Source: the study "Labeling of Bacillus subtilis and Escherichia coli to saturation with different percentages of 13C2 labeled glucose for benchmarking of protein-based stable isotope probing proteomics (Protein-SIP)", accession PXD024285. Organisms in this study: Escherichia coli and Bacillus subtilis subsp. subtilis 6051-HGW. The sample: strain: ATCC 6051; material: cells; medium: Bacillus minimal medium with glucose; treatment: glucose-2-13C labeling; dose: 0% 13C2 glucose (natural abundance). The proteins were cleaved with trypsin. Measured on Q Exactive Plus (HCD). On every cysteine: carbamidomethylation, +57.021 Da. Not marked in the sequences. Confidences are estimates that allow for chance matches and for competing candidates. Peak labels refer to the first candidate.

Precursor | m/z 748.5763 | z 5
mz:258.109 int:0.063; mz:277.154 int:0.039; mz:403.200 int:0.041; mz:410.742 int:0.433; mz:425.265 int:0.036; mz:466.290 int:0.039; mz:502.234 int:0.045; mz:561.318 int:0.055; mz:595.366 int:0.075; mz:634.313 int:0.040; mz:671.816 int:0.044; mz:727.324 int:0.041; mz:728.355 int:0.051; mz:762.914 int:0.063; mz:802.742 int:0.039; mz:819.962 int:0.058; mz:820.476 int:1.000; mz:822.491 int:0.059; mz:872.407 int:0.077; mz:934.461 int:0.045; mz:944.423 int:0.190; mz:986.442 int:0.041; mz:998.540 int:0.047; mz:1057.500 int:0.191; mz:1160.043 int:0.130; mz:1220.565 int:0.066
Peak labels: AEG internal 258.109 | b5-18^2 277.154 | y7^2 410.742 | y3 425.265 | y10^2 561.318 | y5 595.366 | y21^3 802.742 | y7 820.476 | b8 944.423 | b9 1057.500 | b19^2 1160.043 | b10 1220.565
Putative IDs: {"EKIEADEELYLIDVREDEEVAEGMIPQAVHIR": "90%"}
Mods: none; Elemental formula: C162H260N42O57S; Theoretical neutral mass: 3737.8458 Da; Error: -0.2 ppm; From protein: Putative sulfurtransferase YtwF (ytwF, O32072); Residues: 13-44; Precursor neutral mass: 3737.845 Da